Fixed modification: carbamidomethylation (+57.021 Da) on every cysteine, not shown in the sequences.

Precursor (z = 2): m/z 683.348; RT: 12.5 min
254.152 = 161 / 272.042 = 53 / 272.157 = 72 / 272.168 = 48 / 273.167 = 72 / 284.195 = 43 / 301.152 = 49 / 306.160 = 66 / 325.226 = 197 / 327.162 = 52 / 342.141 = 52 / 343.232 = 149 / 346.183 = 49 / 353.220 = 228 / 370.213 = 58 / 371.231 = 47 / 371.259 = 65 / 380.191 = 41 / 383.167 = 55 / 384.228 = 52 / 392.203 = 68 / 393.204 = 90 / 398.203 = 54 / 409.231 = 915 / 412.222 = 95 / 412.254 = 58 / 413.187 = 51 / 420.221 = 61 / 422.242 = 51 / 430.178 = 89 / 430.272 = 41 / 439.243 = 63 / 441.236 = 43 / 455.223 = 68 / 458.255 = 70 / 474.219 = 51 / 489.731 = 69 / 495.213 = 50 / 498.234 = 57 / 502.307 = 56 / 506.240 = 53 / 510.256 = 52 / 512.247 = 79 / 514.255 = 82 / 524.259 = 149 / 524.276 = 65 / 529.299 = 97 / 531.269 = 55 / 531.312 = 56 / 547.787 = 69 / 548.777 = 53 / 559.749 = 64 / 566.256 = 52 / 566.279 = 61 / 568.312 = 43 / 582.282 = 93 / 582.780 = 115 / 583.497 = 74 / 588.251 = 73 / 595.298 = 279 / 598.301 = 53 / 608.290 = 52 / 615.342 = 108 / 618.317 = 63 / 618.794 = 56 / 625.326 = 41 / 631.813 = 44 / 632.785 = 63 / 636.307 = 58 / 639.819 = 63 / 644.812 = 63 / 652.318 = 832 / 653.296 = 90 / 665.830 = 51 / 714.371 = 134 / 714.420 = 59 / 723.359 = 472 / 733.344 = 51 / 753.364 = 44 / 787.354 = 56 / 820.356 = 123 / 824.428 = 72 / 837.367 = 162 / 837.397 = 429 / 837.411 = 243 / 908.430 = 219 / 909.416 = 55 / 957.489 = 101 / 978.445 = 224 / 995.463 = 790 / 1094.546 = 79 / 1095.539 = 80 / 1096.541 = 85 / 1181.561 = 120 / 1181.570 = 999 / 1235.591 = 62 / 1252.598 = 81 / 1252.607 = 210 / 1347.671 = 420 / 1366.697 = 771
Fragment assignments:
409.23 → y3
524.26 → y4
595.30 → y5
652.32 → y6
723.36 → y7
837.40 → y8
908.43 → y9
995.46 → y10
498.23 → y10 2+
1094.55 → y11
1181.57 → y12
1252.61 → y13
272.16 → b3
371.23 → b4
458.26 → b5
529.30 → b6
714.37 → b8
392.20 → y3-NH3
506.24 → y4-H2O
820.36 → y8-NH3
978.45 → y10-NH3
489.73 → y10-NH3 2+
582.28 → y12-H2O 2+
582.78 → y12-NH3 2+
1235.59 → y13-NH3
254.15 → b3-H2O
353.22 → b4-H2O
625.33 → b7-H2O
824.43 → b10-H2O
343.23 → a4
Proposed sequence: IASVSANAGADPHR
Match confidence: very high
Next best: none found
Calculated monoisotopic mass: 1364.6797 Da
Explained intensity: 56%
Bonds covered: 11 of 13
Protein's organism: Brucella abortus

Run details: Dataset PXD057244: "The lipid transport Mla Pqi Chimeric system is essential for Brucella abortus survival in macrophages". Sample species: Brucella abortus. Sample conditions: material: cell lysate; extract: Strep-tag affinity pull-down of MpcA (MagStrep XT beads). Enzyme: trypsin. The instrument in this experiment was timsTOF Pro.